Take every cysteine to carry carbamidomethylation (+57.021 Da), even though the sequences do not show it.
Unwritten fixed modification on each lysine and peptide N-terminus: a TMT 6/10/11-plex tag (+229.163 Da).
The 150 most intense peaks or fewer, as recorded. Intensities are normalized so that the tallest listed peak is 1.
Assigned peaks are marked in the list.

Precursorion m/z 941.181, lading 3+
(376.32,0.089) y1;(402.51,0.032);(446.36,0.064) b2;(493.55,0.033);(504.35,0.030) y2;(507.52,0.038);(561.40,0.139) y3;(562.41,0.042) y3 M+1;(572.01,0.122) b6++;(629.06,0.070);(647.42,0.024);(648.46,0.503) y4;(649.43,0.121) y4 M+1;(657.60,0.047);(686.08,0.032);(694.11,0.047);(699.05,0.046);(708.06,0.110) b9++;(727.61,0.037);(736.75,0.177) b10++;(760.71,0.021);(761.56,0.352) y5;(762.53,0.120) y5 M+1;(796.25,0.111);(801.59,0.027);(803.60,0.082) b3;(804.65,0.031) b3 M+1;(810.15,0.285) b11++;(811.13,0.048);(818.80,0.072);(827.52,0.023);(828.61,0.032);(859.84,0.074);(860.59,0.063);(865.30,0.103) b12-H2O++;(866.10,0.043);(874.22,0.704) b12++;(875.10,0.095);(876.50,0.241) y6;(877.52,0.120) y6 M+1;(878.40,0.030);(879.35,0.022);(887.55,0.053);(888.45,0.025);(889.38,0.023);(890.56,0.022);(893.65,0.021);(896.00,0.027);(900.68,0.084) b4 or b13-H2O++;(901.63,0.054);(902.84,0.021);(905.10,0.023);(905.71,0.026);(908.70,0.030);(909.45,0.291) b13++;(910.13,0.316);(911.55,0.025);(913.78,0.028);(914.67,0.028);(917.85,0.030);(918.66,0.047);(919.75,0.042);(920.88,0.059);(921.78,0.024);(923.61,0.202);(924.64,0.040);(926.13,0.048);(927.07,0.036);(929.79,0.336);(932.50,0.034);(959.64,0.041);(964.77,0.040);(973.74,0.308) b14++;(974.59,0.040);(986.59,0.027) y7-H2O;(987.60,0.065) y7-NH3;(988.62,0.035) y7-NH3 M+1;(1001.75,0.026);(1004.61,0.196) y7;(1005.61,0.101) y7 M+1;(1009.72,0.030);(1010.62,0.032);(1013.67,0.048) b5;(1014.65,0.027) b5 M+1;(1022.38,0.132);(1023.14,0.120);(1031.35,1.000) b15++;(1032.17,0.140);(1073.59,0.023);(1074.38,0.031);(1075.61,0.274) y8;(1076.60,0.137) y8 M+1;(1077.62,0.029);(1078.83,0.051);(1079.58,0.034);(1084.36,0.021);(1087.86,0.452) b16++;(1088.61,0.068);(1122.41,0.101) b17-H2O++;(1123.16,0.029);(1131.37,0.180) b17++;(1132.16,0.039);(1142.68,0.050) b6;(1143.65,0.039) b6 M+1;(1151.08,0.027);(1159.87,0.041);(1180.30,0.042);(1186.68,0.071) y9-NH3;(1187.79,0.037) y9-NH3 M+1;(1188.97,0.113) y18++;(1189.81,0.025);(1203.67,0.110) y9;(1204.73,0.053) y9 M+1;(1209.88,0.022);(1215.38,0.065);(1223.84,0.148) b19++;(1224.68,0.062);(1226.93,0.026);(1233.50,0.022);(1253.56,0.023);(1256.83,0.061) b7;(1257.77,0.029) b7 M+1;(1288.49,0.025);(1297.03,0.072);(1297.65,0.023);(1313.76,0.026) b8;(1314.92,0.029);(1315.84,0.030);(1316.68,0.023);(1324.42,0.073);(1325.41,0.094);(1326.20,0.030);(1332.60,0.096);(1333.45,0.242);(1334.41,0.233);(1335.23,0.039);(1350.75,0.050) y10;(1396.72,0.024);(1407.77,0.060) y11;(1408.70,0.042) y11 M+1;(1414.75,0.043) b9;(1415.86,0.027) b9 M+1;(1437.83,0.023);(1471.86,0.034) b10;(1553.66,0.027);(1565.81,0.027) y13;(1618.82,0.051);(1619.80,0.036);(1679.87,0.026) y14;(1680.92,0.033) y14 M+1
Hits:
  SEKPLENGTGFQAQDISGQK (confidence 0.99)
Modifications: only the fixed ones | Formula: C114[13C]12H204N29[15N]3O40 | Calculated mass: 2820.5226 Da | Matched intensity: 60% | Bond coverage: 17 of 19 | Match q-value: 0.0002 | Protein: E3 SUMO-protein ligase RanBP2 (RANBP2, P49792) | Location: 1912-1931 | Order not shown by the fragments: S1-E2, P4-L5

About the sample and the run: The sample is from Homo sapiens. Peptides were generated by digestion with trypsin. Fragmentation: CID; instrument: Orbitrap Fusion Lumos. Fragment tolerance: 0.5 m/z.